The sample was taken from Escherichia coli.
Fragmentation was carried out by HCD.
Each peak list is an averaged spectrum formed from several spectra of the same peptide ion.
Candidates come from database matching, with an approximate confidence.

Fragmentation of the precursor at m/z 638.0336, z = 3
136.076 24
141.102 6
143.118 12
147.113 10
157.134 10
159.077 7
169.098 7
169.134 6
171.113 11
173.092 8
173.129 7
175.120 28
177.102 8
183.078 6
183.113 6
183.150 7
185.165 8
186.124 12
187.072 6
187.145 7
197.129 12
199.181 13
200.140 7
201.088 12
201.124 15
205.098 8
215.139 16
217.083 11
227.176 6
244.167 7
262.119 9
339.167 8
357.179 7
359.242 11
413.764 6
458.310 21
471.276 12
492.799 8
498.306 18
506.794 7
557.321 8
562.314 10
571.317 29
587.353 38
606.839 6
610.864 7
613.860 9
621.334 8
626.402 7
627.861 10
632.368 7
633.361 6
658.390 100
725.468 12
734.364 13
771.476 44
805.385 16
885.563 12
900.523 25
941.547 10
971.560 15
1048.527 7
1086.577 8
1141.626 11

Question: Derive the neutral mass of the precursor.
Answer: Subtract 1.00728 from the m/z and multiply the result by 3: 1911.079 Da.

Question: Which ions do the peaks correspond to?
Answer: internal DA-CO at 159.077; internal AE-CO at 173.092; internal VT-CO at 173.129; y1 at 175.120; internal AE-H2O at 183.078; internal VT-H2O at 183.113; internal DA at 187.072; a2 at 199.181; internal AE at 201.088; internal VT at 201.124; internal TD at 217.083; b2 at 227.176; y3 at 359.242; b7++ at 413.764; y4 at 458.310; b8++ at 471.276; b4 at 498.306; b9++ at 506.794; b10-H2O++ at 562.314; b10++ at 571.317; y5 at 587.353; b5 at 626.402; b11++ at 627.861; precursor-NH3+++ at 632.368; y6 at 658.390; b6 at 725.468; y7 at 771.476; y8 at 900.523; b8 at 941.547; y9 at 971.560; y10 at 1086.577; b10 at 1141.626

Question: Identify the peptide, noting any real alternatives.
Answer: LLRN[Deamidated]KVTDAEIAEVLAR
ID confidence: 99%